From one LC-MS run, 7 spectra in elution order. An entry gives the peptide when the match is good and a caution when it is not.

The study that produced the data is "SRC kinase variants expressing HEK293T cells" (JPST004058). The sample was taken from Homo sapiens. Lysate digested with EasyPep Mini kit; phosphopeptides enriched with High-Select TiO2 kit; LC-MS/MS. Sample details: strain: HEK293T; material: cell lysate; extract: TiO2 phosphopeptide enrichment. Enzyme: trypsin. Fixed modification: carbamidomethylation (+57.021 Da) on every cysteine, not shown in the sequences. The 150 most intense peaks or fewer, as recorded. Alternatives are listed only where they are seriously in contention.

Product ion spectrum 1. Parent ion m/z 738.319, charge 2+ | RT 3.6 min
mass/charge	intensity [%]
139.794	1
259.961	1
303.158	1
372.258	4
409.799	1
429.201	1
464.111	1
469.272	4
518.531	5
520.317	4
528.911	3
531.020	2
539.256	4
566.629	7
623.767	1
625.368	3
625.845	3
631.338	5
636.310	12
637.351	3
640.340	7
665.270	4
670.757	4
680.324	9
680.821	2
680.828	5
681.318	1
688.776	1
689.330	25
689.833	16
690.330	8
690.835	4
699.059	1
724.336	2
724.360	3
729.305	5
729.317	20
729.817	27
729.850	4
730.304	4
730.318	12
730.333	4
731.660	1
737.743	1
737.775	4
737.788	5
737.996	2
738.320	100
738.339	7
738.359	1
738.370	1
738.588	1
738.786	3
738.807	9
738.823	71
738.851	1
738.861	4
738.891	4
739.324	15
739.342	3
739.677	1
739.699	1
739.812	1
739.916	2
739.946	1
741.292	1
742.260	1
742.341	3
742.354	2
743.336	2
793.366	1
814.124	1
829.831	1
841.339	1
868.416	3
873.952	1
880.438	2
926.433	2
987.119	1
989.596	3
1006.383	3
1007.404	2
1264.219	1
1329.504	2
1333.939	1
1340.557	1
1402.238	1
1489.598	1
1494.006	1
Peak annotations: 372.258 y3, 539.256 y4, 636.310 y5, 1329.504 b11, 665.270 b11^2, 625.368 y6-H3PO4, 742.354 b7-H3PO4, 1006.383 b9-H3PO4, 689.330 p-H3PO4^2, 729.317 p-H2O^2, 689.833 p-H3PO4^2 iso1, 690.330 p-H3PO4^2 iso2, 690.835 p-H3PO4^2 iso3, 729.817 p-H2O^2 iso1, 730.318 p-H2O^2 iso2
Candidate peptides: {"ET[Phospho]GQTRSPS[Phospho]PKK": 0.45, "ETGQTRS[Phospho]PS[Phospho]PKK": 0.35, "ETGQT[Phospho]RSPS[Phospho]PKK": 0.05}
Positional isomers that this scan does not fully resolve.
Protein's organism: Homo sapiens

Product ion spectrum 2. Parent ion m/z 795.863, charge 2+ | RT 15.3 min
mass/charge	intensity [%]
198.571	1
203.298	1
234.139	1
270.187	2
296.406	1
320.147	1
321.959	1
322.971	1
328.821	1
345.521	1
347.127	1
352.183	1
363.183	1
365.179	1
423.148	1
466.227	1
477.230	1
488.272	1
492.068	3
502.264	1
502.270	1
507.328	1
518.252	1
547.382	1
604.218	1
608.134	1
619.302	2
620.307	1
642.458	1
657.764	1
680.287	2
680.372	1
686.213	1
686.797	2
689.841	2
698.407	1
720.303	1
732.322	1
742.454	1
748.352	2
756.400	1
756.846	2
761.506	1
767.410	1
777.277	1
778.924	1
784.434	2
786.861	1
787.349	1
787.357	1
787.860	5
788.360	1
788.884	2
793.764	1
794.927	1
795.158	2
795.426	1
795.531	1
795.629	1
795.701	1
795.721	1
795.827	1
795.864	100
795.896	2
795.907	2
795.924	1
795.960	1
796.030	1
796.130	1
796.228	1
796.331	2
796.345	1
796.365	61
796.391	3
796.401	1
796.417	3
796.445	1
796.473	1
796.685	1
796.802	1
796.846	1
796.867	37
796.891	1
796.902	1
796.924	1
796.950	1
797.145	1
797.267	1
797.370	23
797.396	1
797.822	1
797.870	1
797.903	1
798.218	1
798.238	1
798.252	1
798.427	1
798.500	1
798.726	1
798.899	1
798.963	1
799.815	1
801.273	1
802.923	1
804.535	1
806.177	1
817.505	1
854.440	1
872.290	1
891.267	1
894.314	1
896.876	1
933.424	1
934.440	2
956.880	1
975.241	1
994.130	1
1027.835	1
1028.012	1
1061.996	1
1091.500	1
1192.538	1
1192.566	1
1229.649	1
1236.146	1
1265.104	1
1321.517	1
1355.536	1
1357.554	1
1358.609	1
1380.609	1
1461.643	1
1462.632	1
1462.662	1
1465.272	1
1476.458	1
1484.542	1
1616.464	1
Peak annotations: 234.139 y2, 363.183 y3, 477.230 y4, 894.314 y7, 1321.517 y11, 270.187 b2, 784.434 b7, 1357.554 b11, 680.372 b6-NH3, 767.410 b7-NH3, 854.440 b8-NH3, 786.861 p-H2O^2, 787.349 p-NH3^2, 787.357 p-H2O^2 iso1
Candidate peptides: {"RLAEQVSSY[Phospho]NESK": 0.95}
Elemental formula: C63H104N19O27P; Calculated mass: 1589.7087 Da; Explained intensity: 5%; Backbone bonds with an ion: 6 of 12; Protein's organism: Homo sapiens

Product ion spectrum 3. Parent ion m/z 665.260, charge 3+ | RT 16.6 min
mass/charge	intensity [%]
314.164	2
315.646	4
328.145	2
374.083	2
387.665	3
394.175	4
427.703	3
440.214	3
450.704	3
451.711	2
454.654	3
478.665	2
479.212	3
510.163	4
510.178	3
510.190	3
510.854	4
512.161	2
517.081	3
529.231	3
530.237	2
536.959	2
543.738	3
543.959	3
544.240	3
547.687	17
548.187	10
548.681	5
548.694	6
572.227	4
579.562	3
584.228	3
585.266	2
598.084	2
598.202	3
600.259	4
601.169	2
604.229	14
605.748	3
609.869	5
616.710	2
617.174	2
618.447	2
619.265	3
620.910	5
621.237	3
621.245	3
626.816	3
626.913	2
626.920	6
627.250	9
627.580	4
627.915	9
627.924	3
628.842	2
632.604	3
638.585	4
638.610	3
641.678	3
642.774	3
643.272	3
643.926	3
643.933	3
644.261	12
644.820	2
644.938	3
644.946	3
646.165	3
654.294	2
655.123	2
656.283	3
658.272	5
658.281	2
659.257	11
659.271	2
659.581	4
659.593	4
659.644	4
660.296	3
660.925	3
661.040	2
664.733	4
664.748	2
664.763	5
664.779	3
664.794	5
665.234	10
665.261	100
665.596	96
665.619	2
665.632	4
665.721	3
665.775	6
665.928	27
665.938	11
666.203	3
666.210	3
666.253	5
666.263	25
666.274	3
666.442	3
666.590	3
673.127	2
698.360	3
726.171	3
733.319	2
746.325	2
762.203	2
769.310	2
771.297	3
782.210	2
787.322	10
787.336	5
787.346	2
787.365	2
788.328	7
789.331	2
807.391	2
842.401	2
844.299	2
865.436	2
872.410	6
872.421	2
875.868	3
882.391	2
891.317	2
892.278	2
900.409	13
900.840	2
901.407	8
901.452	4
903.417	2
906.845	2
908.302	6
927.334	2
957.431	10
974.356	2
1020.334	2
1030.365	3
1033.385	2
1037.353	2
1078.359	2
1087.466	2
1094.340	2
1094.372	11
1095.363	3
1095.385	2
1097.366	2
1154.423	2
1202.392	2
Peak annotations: 908.302 y5, 454.654 y5^2, 1037.353 y6, 1094.372 y7, 547.687 y7^2, 604.229 y8^2, 584.228 y12^3, 626.920 y13^3, 529.231 b4, 658.281 b5, 787.322 b6, 900.409 b7, 450.704 b7^2, 957.431 b8, 479.212 b8^2, 543.738 b9^2, 844.299 y5-CH4SO, 1020.334 y6-NH3, 510.178 y6-H2O^2, 1030.365 y7-CH4SO, 572.227 y8-CH4SO^2, 769.310 b6-H2O, 882.391 b7-H2O, 872.410 a7, 632.604 p-H3PO4^3, 643.926 p-CH4SO^3, 659.257 p-H2O^3, 659.581 p-NH3^3, 665.261 p^3, 673.127 int GEY[Phospho]Y[Phospho], 530.237 b4 iso1, 544.240 b9^2 iso1, 548.187 y7^2 iso1, 548.694 y7^2 iso2, 627.250 y13^3 iso1, 627.580 y13^3 iso2, 659.593 p-H2O^3 iso1, 665.596 p^3 iso1, 901.407 b7 iso1, 1095.385 y7 iso1
Candidate peptides: {"DQREEELGEY[Phospho]Y[Phospho]M[Oxidation]KK": 0.90}
Elemental formula: C78H122N20O35P2S; Calculated mass: 1992.7577 Da; Explained intensity: 50%; Backbone bonds with an ion: 8 of 13; Protein's organism: Homo sapiens

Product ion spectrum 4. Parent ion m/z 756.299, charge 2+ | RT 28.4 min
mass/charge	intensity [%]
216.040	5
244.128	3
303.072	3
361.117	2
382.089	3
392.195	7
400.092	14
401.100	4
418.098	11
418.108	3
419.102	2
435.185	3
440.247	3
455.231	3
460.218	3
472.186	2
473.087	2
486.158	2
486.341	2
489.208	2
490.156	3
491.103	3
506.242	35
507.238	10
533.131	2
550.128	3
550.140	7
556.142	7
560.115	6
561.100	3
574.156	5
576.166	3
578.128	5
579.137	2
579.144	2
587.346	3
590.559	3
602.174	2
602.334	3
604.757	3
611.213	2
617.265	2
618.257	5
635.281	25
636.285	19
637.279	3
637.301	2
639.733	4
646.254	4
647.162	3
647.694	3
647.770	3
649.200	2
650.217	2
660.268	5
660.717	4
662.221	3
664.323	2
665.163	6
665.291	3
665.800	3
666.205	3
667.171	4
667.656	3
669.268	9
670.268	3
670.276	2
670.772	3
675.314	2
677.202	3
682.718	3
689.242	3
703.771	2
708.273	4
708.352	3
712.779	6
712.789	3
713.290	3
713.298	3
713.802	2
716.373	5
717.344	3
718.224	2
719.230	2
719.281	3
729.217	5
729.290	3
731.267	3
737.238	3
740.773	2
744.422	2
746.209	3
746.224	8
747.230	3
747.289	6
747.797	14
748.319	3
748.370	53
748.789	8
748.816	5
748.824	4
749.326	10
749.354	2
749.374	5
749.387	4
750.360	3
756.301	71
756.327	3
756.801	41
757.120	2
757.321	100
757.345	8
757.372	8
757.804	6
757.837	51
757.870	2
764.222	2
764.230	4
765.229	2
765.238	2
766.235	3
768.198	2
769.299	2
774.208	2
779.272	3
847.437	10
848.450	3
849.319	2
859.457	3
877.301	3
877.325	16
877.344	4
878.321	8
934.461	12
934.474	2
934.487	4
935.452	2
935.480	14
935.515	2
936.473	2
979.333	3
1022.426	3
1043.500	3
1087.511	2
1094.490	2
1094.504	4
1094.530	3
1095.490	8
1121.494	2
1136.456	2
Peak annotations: 392.195 y3, 506.242 y4, 635.281 y5, 748.370 y6, 847.437 y7, 934.461 y8, 1094.504 y9, 669.268 y10^2, 712.779 y11^2, 418.098 b3, 578.128 b4, 665.163 b5, 764.230 b6, 877.325 b7, 244.128 y2-NH3, 489.208 y4-NH3, 617.265 y5-H2O, 618.257 y5-NH3, 660.268 y10-H2O^2, 703.771 y11-H2O^2, 400.092 b3-H2O, 560.115 b4-H2O, 647.162 b5-H2O, 746.224 b6-H2O, 550.140 a4, 849.319 a7, 747.289 p-H2O^2, 747.797 p-NH3^2, 756.301 p^2, 216.040 imm(Y(ph)), 419.102 b3 iso1, 579.137 b4 iso1, 636.285 y5 iso1, 747.230 b6-H2O iso1, 756.801 p^2 iso1, 765.229 b6 iso1, 765.238 b6 iso1, 878.321 b7 iso1
Candidate peptides: {"SSY[Phospho]CSVIENMNK": 0.99}
Elemental formula: C58H95N16O25PS2; Calculated mass: 1510.5833 Da; Explained intensity: 46%; Backbone bonds with an ion: 9 of 11; Protein's organism: Homo sapiens

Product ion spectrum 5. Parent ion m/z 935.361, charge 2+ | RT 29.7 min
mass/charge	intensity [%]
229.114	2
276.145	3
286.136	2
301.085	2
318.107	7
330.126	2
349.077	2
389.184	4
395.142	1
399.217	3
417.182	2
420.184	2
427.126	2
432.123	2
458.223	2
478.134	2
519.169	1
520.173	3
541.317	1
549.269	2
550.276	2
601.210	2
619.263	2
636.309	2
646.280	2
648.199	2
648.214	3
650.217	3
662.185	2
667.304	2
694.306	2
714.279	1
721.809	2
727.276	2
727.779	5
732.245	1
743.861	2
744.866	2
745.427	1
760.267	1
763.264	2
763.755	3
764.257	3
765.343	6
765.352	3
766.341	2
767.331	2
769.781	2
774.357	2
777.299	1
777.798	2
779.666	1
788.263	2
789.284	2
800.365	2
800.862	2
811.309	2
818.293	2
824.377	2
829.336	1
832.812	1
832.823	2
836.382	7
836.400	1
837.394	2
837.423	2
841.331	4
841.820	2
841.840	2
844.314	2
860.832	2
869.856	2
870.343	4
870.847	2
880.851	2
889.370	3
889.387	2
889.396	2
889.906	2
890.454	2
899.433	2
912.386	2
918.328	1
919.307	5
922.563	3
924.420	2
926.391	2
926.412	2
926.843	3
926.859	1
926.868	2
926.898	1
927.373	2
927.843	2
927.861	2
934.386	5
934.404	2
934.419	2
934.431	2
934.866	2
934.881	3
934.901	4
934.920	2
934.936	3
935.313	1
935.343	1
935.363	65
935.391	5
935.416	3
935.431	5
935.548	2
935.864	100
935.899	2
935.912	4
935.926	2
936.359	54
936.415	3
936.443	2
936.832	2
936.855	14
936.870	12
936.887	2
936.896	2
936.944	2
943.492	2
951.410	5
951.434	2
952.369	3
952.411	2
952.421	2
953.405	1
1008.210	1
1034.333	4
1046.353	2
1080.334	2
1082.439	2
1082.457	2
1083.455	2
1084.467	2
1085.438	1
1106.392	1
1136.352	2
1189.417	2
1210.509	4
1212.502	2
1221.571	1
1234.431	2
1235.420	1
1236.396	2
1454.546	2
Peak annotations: 549.269 y4, 636.309 y5, 765.343 y6, 836.382 y7, 951.410 y8, 1082.457 y9, 1210.509 y10, 727.276 y11^2, 841.331 y13^2, 869.856 y14^2, 318.107 b3, 417.182 b4, 788.263 b6, 919.307 b7, 1034.333 b8, 1234.431 b10, 832.823 y13-NH3^2, 860.832 y14-H2O^2, 389.184 a4, 926.843 p-NH3^2, 935.363 p^2, 766.341 y6 iso1, 841.840 y13^2 iso1, 952.411 y8 iso1, 1083.455 y9 iso1, 1084.467 y9 iso2
Candidate peptides: {"MGEVY[Phospho]QMDAESCIEK": 0.99}
Elemental formula: C73H117N18O31PS3; Calculated mass: 1868.7032 Da; Explained intensity: 25%; Backbone bonds with an ion: 11 of 14; Protein's organism: Homo sapiens

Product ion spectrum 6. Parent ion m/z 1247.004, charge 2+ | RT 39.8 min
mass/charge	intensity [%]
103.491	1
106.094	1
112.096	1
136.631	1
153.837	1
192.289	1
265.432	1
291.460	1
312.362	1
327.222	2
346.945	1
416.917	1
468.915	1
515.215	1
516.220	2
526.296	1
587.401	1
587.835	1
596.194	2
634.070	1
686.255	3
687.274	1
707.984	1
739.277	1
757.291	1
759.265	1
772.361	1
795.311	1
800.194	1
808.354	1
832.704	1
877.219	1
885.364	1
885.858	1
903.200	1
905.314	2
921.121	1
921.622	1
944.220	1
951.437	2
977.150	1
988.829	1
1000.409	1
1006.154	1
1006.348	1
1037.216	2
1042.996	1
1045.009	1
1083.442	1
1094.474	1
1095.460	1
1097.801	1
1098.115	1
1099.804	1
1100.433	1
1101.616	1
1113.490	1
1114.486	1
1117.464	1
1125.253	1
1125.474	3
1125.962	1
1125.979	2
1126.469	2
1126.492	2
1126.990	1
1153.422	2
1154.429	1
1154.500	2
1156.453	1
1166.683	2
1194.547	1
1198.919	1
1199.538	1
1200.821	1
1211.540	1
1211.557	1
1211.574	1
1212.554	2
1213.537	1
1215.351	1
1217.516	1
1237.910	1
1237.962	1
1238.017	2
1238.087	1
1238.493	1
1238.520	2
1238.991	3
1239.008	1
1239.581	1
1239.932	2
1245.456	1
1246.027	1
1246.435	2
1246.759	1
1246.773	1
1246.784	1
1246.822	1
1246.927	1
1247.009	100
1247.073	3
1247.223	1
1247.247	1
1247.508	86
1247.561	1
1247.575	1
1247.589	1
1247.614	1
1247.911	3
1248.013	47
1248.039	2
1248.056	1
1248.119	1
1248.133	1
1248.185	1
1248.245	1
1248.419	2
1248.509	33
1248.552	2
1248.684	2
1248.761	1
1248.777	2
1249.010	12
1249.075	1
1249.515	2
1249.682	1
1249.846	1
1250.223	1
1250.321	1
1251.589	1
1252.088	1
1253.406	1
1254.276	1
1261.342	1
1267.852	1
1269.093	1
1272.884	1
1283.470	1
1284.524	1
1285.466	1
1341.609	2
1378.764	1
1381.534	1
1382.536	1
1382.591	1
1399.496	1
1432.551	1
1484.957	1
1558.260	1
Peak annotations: 905.314 y7, 1006.348 y8, 1153.422 y9, 1381.534 y11, 1125.474 y19^2, 686.255 b6, 757.291 b7, 885.364 b8, 1211.557 b11, 739.277 b7-H2O, 1094.474 b10-H2O, 1095.460 b10-NH3, 1194.547 b11-NH3, 1238.017 p-H2O^2, 1238.493 p-NH3^2, 1247.009 p^2, 1125.979 y19^2 iso1, 1154.429 y9 iso1, 1238.520 p-H2O^2 iso1, 1382.536 y11 iso1
Candidate peptides: {"ENPSEEAQNLVEFTDEEGY[Phospho]GR": 0.90}
Elemental formula: C101H150N27O45P; Calculated mass: 2492.0017 Da; Explained intensity: 30%; Backbone bonds with an ion: 9 of 20; Protein's organism: Homo sapiens

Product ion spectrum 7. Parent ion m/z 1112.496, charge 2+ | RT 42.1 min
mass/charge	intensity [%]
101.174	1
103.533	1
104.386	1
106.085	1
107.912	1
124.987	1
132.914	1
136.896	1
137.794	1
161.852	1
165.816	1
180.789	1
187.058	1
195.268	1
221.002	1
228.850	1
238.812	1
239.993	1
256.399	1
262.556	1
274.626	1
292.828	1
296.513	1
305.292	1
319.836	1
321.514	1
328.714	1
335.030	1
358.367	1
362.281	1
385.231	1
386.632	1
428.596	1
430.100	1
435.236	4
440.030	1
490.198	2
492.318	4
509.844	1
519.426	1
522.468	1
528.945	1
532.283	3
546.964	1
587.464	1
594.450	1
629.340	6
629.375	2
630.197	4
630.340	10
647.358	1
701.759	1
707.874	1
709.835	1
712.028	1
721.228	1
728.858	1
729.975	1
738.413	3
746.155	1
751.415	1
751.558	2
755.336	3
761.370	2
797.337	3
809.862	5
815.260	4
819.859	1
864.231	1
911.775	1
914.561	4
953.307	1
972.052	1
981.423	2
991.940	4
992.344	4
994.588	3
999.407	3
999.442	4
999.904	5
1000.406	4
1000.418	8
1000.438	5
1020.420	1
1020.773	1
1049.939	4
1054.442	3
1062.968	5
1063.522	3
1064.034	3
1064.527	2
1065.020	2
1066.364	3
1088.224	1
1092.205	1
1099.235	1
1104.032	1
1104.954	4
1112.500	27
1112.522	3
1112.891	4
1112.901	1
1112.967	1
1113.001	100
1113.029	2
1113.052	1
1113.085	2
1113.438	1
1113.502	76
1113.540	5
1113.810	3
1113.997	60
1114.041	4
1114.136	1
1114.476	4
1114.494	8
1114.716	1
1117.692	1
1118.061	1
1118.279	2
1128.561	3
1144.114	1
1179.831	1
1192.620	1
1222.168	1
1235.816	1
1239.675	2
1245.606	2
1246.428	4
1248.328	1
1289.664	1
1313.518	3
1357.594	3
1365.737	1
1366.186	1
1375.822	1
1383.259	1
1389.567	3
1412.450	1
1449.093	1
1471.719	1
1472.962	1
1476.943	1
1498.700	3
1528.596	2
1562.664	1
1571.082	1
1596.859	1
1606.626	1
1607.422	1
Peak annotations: 435.236 y3, 532.283 y4, 629.340 y5, 981.423 y9, 1528.596 y14, 999.407 y18^2, 1128.561 b10, 492.318 b5-H2O, 1063.522 p-H3PO4^2, 1112.500 p^2, 999.904 y18^2 iso1, 1000.406 y18^2 iso2
Candidate peptides: {"LLPSVWSESEDGAGS[Phospho]PPPYR": 0.90}
Elemental formula: C96H143N24O35P; Calculated mass: 2222.9885 Da; Explained intensity: 12%; Backbone bonds with an ion: 7 of 19; Protein's organism: Homo sapiens